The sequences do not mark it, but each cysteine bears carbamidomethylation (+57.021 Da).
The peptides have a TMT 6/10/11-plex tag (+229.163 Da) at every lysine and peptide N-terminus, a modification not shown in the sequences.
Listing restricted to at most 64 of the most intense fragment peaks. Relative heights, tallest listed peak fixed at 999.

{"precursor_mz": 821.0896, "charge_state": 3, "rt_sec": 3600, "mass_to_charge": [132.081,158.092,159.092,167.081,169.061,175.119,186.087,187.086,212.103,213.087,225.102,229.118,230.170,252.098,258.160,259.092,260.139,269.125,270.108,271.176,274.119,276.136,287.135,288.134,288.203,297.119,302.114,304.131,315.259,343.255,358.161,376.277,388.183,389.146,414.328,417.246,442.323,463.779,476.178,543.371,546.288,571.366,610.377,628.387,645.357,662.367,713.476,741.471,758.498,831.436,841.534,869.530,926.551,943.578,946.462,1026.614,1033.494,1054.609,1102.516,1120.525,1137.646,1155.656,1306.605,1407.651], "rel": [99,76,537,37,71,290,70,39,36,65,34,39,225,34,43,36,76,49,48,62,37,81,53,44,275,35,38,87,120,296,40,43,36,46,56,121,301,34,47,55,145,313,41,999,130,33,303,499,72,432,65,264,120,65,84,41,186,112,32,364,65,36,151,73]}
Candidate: LVEGLQGQTWSSDWVEELR
Assignment confidence: 99%
Lower-ranked matches: n/a
Mods: only the fixed ones
Molecular formula: C107[13C]4H170N27[15N]O35
Theoretical neutral mass: 2460.2488 Da
Matched intensity: 88%
Cleavages seen: 18 of 18
Protein: 2-hydroxyacyl-CoA lyase 2 (Ilvbl, A6K931)
Location: 445-463
Species: Rattus norvegicus
Precursor neutral mass: 2460.247 Da
Residues the ladder does not order: none
Peak identities: 158.092 = y1-NH3 | 159.092 = imm(W) | 175.119 = y1 | 186.087 = int. QG | 229.118 = int. VE | 230.170 = whole tag | 259.092 = int. EE | 260.139 = int. TW-CO | 269.125 = int. GQT-H2O | 271.176 = y2-NH3 | 274.119 = int. WS | 287.135 = int. GQT | 288.134 = int. TW | 288.203 = y2 | 302.114 = int. DW | 315.259 = a1 | 343.255 = b1 | 358.161 = int. VEE | 389.146 = int. SDW | 414.328 = a2 | 417.246 = y3 | 442.323 = b2 | 476.178 = int. WSSD | 543.371 = a3 | 546.288 = y4 | 571.366 = b3 | 610.377 = b4-H2O | 628.387 = b4 | 645.357 = y5 | 713.476 = a5 | 741.471 = b5 | 831.436 = y6 | 841.534 = a6 | 869.530 = b6 | 926.551 = b7 | 946.462 = y7 | 1026.614 = a8 | 1033.494 = y8 | 1054.609 = b8 | 1102.516 = y9-H2O | 1120.525 = y9 | 1137.646 = b9-H2O | 1155.656 = b9 | 1306.605 = y10 | 1407.651 = y11

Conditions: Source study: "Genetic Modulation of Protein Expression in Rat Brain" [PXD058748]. The sample under study is from Rattus norvegicus. Experimental condition: material: whole brain. The protease here was trypsin. Instrument used: Orbitrap Fusion. Fragmentation used: HCD.